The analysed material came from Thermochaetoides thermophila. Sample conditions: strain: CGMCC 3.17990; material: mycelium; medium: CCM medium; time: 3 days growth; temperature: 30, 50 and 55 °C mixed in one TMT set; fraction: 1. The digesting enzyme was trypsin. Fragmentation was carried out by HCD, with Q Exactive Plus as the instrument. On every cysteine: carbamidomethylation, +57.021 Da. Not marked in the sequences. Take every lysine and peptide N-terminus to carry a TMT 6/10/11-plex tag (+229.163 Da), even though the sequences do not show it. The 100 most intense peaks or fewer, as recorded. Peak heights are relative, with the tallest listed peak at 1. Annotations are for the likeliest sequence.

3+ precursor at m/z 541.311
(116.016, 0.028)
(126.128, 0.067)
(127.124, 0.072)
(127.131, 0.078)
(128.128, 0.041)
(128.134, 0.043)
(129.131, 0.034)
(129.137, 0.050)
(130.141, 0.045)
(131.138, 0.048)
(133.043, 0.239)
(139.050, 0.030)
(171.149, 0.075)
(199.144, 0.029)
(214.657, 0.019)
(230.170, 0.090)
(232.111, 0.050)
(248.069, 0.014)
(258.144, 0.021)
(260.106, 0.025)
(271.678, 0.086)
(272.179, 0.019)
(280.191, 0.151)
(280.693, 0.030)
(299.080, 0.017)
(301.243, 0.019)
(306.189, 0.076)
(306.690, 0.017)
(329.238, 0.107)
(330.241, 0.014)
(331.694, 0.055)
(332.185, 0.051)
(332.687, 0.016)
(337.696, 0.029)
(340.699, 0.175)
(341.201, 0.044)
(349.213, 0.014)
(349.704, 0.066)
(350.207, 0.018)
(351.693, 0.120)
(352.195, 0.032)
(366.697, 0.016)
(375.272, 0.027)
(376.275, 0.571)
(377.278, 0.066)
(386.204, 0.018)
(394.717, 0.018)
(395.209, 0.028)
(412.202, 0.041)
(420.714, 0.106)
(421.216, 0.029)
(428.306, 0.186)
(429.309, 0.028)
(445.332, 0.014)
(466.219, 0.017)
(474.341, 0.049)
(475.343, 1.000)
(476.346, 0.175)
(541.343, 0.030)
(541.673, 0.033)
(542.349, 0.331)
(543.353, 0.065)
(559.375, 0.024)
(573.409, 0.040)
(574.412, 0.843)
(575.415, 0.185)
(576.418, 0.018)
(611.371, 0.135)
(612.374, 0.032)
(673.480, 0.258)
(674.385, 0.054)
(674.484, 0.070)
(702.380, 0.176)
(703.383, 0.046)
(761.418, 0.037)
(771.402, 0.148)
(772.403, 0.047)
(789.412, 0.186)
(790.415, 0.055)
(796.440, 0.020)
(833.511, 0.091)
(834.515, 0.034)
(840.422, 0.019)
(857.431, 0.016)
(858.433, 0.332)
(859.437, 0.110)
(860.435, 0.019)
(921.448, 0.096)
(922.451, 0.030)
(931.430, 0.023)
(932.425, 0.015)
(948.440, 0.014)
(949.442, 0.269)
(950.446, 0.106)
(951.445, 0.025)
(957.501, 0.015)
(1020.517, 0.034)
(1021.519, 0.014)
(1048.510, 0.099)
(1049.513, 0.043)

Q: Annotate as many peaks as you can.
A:
m/z 126.128: reporter
m/z 127.124: reporter
m/z 127.131: reporter
m/z 128.128: reporter
m/z 128.134: reporter
m/z 129.131: reporter
m/z 129.137: reporter
m/z 130.141: reporter
m/z 131.138: reporter
m/z 133.043: immonium C(cam)
m/z 171.149: internal VV-CO
m/z 199.144: internal VV
m/z 230.170: intact tag
m/z 232.111: internal CV-CO
m/z 248.069: internal CS
m/z 260.106: internal CV
m/z 301.243: a1
m/z 329.238: b1
m/z 330.241: b1 13C
m/z 376.275: y1
m/z 377.278: y1 13C
m/z 428.306: b2
m/z 429.309: b2 13C
m/z 475.343: y2
m/z 476.346: y2 13C
m/z 574.412: y3
m/z 575.415: y3 13C
m/z 576.418: y3 13C2
m/z 673.480: y4
m/z 674.385: a4
m/z 674.484: y4 13C
m/z 702.380: b4
m/z 703.383: b4 13C
m/z 761.418: a5
m/z 771.402: b5-H2O
m/z 772.403: b5-H2O 13C
m/z 789.412: b5
m/z 790.415: b5 13C
m/z 833.511: y5
m/z 834.515: y5 13C
m/z 921.448: a6
m/z 922.451: a6 13C
m/z 931.430: b6-H2O
m/z 932.425: b6-H2O 13C
m/z 949.442: b6
m/z 950.446: b6 13C
m/z 951.445: b6 13C2
m/z 1020.517: a7
m/z 1021.519: a7 13C
m/z 1048.510: b7
m/z 1049.513: b7 13C

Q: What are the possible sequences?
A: {"VVNCSCVVVK": 0.99}

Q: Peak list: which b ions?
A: b1, b2, b4, b5, b6 and b7.

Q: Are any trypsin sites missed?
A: Zero missed sites.

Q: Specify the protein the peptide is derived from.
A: 40S ribosomal protein S12 (CTHT_0070080, G0SHH9, Chaetomium thermophilum), residues 115 to 124.

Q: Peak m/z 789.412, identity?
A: m/z 789.412: b5, the first 5 residues (VVNCS), charge 1+.